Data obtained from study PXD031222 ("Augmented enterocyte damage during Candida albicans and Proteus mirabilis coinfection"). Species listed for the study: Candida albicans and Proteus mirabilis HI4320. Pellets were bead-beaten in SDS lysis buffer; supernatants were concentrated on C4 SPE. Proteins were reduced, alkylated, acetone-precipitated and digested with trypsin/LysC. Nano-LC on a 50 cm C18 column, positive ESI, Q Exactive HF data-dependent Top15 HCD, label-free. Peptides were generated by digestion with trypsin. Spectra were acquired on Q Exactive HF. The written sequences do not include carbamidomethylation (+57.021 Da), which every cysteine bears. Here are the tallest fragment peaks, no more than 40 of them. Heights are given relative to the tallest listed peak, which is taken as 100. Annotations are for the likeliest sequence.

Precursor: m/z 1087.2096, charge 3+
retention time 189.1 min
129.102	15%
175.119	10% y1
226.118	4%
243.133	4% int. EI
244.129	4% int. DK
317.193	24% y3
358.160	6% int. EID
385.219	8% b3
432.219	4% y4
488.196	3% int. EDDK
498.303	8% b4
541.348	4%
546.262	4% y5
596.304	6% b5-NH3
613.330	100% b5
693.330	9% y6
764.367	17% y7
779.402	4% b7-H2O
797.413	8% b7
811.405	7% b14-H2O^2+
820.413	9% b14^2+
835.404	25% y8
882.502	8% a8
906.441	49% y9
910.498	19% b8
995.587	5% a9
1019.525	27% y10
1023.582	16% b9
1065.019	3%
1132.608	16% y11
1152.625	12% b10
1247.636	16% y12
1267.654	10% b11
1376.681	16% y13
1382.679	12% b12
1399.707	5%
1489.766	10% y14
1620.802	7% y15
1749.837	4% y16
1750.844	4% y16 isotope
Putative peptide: RVEIDPSLLEDDKEMLEDLIAAAFNDAAR
Conf.: confident
Modified residues: none
Molecular formula: C140H227N37O50S
Bonds covered: 24 of 28
Species: Proteus mirabilis
Neutral mass: 3258.607 Da